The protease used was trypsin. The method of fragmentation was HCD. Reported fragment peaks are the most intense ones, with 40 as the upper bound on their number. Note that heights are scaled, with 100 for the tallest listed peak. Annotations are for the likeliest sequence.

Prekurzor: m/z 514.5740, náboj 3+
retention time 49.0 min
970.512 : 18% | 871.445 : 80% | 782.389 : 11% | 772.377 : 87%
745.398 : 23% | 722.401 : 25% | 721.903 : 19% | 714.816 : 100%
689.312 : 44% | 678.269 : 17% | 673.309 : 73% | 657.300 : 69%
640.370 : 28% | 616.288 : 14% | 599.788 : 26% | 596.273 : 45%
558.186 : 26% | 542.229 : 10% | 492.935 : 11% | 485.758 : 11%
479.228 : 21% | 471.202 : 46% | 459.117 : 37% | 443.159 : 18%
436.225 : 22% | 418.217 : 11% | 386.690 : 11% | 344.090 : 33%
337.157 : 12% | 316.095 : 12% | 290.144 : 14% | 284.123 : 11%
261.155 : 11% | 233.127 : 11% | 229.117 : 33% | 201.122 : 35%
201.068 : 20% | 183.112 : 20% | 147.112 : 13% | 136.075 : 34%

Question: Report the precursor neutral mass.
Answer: 1540.700 Da [(m/z − 1.00728) × 3].

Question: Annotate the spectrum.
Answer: 147.112 = y1, 261.155 = y3, 479.228 = y5, 616.288 = y6, 673.309 = y7, 337.157 = y7++, 772.377 = y8, 386.690 = y8++, 871.445 = y9, 436.225 = y9++, 970.512 = y10, 485.758 = y10++, 599.788 = y11++, 657.300 = y12++, 714.816 = y13++, 229.117 = b2, 201.122 = a2, 316.095 = int. DC(nem)-CO, 344.090 = int. DC(nem), 443.159 = int. DC(nem)V, 459.117 = int. DDC(nem), 542.229 = int. DC(nem)VV, 558.186 = int. DDC(nem)V

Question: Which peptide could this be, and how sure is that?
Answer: {"LDDC(nem)VVVGHSMGGK": "99%"}

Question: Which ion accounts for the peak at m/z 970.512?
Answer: The peak at m/z 970.512 comes from y10, that is, the last 10 residues (VVVGHSMGGK), charge 1+.

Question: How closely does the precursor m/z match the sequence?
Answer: Error in ppm: -0.8 (calculated m/z 514.5744).

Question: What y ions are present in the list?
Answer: y1, y3, y5, y6, y7, y8, y9, y10, y11, y12 and y13.

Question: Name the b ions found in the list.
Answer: b2.